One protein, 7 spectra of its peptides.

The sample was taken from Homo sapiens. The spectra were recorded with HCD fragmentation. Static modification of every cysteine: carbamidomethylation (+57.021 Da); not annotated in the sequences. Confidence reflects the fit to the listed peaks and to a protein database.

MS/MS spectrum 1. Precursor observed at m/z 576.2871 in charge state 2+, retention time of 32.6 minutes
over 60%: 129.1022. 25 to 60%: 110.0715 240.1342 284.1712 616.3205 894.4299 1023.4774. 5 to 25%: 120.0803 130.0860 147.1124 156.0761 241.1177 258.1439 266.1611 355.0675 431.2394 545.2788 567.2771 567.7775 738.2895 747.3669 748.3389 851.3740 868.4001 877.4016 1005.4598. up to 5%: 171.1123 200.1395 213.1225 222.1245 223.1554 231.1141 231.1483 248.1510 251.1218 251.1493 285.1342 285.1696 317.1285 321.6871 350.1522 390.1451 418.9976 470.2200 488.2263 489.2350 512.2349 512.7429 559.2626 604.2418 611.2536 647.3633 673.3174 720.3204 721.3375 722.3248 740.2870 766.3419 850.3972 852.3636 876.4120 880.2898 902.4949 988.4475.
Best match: KEFMANFHK - confident, 99%
What each peak is:
- Imm-H, 110.0715
- Imm-F, 120.0803
- y1-H2O, 129.1022
- y1-NH3, 130.0860
- y1, 147.1124
- b2-H2O, 240.1342
- b2-NH3, 241.1177
- b2, 258.1439
- y2-H2O, 266.1611
- y2, 284.1712
- internal FH, 285.1342
- internal MAN, 317.1285
- internal FMA, 350.1522
- y3, 431.2394
- y8^2+, 512.2349
- y4, 545.2788
- parent-H2O^2+, 567.2771
- parent-NH3^2+, 567.7775
- y5, 616.3205
- b6, 721.3375
- y6, 747.3669
- b7-H2O, 850.3972
- b7-NH3, 851.3740
- b7, 868.4001
- y7-NH3, 877.4016
- y7, 894.4299
- b8, 1005.4598
- y8, 1023.4774

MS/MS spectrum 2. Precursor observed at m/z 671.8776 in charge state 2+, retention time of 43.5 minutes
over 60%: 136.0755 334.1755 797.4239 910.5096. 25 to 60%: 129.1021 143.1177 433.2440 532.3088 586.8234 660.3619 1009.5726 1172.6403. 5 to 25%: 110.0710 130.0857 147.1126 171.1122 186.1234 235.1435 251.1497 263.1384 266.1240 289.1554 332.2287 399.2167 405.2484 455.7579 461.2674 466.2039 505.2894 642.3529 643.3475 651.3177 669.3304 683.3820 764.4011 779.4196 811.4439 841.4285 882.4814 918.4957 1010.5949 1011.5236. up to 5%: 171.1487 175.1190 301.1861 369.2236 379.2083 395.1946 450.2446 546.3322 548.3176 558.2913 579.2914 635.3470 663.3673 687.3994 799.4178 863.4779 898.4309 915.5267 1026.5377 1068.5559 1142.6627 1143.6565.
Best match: GIYVIHQAEGKK - confident, 99%
What each peak is:
- Imm-H, 110.0710
- y1-H2O, 129.1021
- y1-NH3, 130.0857
- Imm-Y, 136.0755
- a2, 143.1177
- y1, 147.1126
- b2, 171.1122
- internal GK, 186.1234
- internal YV-CO, 235.1435
- internal IH, 251.1497
- internal YV, 263.1384
- internal HQ, 266.1240
- y3, 332.2287
- b3, 334.1755
- internal IHQ, 379.2083
- y7^2+, 399.2167
- a4, 405.2484
- b4, 433.2440
- internal IHQA, 450.2446
- y8^2+, 455.7579
- y4, 461.2674
- internal HQAE, 466.2039
- y9^2+, 505.2894
- y5, 532.3088
- b5, 546.3322
- y10^2+, 586.8234
- y6-H2O, 642.3529
- y6, 660.3619
- parent-NH3^2+, 663.3673
- b6, 683.3820
- y7-H2O, 779.4196
- y7, 797.4239
- b7, 811.4439
- b8, 882.4814
- y8, 910.5096
- y9, 1009.5726
- b9, 1011.5236
- y10, 1172.6403

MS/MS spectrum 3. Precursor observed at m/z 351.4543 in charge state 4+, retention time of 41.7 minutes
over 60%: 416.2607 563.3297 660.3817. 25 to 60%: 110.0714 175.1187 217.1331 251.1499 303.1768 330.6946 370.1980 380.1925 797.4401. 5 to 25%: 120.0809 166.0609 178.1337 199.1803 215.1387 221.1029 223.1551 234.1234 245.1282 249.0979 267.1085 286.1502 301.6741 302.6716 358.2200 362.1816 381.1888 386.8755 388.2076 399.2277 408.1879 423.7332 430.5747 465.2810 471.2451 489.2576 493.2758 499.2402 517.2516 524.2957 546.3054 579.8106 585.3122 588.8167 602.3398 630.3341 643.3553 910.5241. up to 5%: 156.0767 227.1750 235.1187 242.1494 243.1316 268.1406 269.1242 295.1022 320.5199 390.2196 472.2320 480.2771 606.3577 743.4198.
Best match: LLEHLHPFLQR - confident, 99%
What each peak is:
- Imm-H, 110.0714
- Imm-F, 120.0809
- y1, 175.1187
- a2, 199.1803
- internal LE-CO, 215.1387
- internal PF-CO, 217.1331
- internal HL-CO, 223.1551
- b2, 227.1750
- internal HP, 235.1187
- internal LQ, 242.1494
- internal LE, 243.1316
- internal PF, 245.1282
- internal EH-H2O, 249.0979
- internal HL, 251.1499
- internal EH, 267.1085
- y2-NH3, 286.1502
- y2, 303.1768
- y5^2+, 330.6946
- internal LEH-H2O, 362.1816
- internal LEH, 380.1925
- internal HLH, 388.2076
- y6^2+, 399.2277
- y3, 416.2607
- y10^3+, 430.5747
- a4, 465.2810
- b4, 493.2758
- internal EHLH, 517.2516
- y8^2+, 524.2957
- y4-NH3, 546.3054
- y4, 563.3297
- y9-H2O^2+, 579.8106
- y9^2+, 588.8167
- b5, 606.3577
- y5-NH3, 643.3553
- y5, 660.3817
- b6, 743.4198
- y6, 797.4401
- y7, 910.5241

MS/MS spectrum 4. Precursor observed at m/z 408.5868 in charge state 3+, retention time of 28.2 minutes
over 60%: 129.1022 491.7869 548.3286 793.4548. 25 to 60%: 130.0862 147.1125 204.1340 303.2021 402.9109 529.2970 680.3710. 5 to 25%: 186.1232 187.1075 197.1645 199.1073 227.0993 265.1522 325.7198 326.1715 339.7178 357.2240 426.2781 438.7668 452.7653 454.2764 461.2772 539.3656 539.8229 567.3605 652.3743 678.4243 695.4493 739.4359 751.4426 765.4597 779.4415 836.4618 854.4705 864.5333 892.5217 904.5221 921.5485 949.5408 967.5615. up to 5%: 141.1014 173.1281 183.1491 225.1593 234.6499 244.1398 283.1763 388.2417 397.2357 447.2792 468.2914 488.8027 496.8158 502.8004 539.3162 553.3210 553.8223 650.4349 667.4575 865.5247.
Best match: KISRPLPEVGK - confident, 99%
What each peak is:
- y1-H2O, 129.1022
- y1-NH3, 130.0862
- y1, 147.1125
- y2-H2O, 186.1232
- y2-NH3, 187.1075
- y2, 204.1340
- b2-NH3, 225.1593
- b4-NH3^2+, 234.6499
- internal SR, 244.1398
- y5^2+, 265.1522
- b5-NH3^2+, 283.1763
- y3, 303.2021
- internal PEV, 326.1715
- b6-NH3^2+, 339.7178
- internal ISR, 357.2240
- b7-NH3^2+, 388.2417
- parent-NH3^3+, 402.9109
- b8-NH3^2+, 452.7653
- internal ISRP, 454.2764
- b8^2+, 461.2772
- b4-NH3, 468.2914
- y9^2+, 491.7869
- y5, 529.2970
- y10^2+, 548.3286
- a6, 667.4575
- b6-NH3, 678.4243
- b6, 695.4493
- y7, 739.4359
- b8-NH3, 904.5221
- b8, 921.5485

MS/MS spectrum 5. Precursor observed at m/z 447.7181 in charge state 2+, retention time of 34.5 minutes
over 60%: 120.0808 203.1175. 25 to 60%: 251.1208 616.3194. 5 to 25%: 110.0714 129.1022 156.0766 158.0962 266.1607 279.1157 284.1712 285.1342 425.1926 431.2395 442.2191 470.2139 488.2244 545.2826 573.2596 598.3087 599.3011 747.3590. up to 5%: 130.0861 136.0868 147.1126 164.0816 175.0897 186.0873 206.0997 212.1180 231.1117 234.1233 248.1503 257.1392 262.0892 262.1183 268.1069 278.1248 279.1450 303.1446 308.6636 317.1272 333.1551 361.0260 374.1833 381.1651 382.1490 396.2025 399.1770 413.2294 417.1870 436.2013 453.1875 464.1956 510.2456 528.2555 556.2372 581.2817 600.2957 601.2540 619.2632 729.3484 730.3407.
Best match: FMANFHK - confident, 99%
What each peak is:
- Imm-H, 110.0714
- Imm-F, 120.0808
- y1-H2O, 129.1022
- y1-NH3, 130.0861
- y1, 147.1126
- internal AN, 186.0873
- internal NF-CO, 234.1233
- a2, 251.1208
- internal FH-CO, 257.1392
- internal NF, 262.1183
- y2-H2O, 266.1607
- b2, 279.1157
- y2, 284.1712
- internal FH, 285.1342
- y5^2+, 308.6636
- internal MAN, 317.1272
- internal ANF, 333.1551
- y6^2+, 374.1833
- internal NFH, 399.1770
- y3-H2O, 413.2294
- y3, 431.2395
- a4, 436.2013
- b4, 464.1956
- internal ANFH, 470.2139
- y4-NH3, 528.2555
- y4, 545.2826
- y5, 616.3194
- y6, 747.3590

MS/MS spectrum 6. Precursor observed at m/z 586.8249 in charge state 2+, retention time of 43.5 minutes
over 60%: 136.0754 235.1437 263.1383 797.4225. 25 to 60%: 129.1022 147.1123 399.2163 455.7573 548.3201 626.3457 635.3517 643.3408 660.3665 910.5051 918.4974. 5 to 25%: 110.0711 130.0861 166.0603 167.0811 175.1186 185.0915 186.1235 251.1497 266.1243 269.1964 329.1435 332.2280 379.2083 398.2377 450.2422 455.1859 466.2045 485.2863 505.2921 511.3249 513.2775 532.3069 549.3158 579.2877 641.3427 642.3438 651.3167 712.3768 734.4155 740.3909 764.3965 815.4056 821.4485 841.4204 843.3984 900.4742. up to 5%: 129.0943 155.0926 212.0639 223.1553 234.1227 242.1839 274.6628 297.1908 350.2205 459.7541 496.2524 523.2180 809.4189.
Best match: YVIHQAEGKK - confident, 99%
What each peak is:
- Imm-H, 110.0711
- y1-H2O, 129.1022
- y1-NH3, 130.0861
- Imm-Y, 136.0754
- y1, 147.1123
- internal GK, 186.1235
- internal IH-CO, 223.1553
- a2, 235.1437
- internal IH, 251.1497
- b2, 263.1383
- internal HQ, 266.1243
- internal QAE, 329.1435
- y3, 332.2280
- internal VIH, 350.2205
- internal IHQ, 379.2083
- y7^2+, 399.2163
- internal IHQA, 450.2422
- y8^2+, 455.7573
- internal HQAE, 466.2045
- a4, 485.2863
- y9^2+, 505.2921
- b4, 513.2775
- y5, 532.3069
- b5, 641.3427
- y6-NH3, 643.3408
- y6, 660.3665
- b6, 712.3768
- y7, 797.4225
- b7, 841.4204
- y8, 910.5051

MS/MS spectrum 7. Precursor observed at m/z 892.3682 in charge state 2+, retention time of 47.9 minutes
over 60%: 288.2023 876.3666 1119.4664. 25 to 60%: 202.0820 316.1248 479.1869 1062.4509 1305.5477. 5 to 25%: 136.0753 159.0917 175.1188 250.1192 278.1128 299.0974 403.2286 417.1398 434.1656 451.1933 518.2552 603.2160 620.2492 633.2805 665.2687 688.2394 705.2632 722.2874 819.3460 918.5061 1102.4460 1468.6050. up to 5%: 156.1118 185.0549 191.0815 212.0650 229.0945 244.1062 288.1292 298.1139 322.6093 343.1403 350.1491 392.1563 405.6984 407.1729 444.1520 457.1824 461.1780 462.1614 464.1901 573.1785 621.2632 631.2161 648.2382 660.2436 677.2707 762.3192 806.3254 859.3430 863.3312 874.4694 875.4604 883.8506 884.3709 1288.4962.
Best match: SNNYWGWGGEDDDLR - confident, 99%
What each peak is:
- Imm-Y, 136.0753
- Imm-W, 159.0917
- y1, 175.1188
- b2-NH3, 185.0549
- b2, 202.0820
- internal NN, 229.0945
- internal WG, 244.1062
- internal NY-CO, 250.1192
- internal NY, 278.1128
- a3, 288.1292
- y2, 288.2023
- b3-H2O, 298.1139
- b3-NH3, 299.0974
- b3, 316.1248
- internal YW, 350.1491
- internal NNY, 392.1563
- y3, 403.2286
- internal YWG, 407.1729
- a4, 451.1933
- b4-H2O, 461.1780
- b4-NH3, 462.1614
- internal NYW, 464.1901
- b4, 479.1869
- y4, 518.2552
- y5, 633.2805
- b5-NH3, 648.2382
- b5, 665.2687
- b6-NH3, 705.2632
- b6, 722.2874
- y6, 762.3192
- y7, 819.3460
- y8-NH3, 859.3430
- y8, 876.3666
- parent-NH3^2+, 883.8506
- y9, 1062.4509
- y10-NH3, 1102.4460
- y10, 1119.4664
- y11, 1305.5477
- y12, 1468.6050

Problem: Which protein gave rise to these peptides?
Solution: Beta-1,4-galactosyltransferase 4 (B4GALT4, O60513).

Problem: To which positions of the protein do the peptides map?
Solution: KEFMANFHK (45-53), FMANFHK (47-53), LLEHLHPFLQR (140-150), GIYVIHQAEGKK (156-167), YVIHQAEGKK (158-167), SNNYWGWGGEDDDLR (250-264), KISRPLPEVGK (273-283).

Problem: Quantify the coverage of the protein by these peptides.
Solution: 17% of the protein: 58 of 344 residues.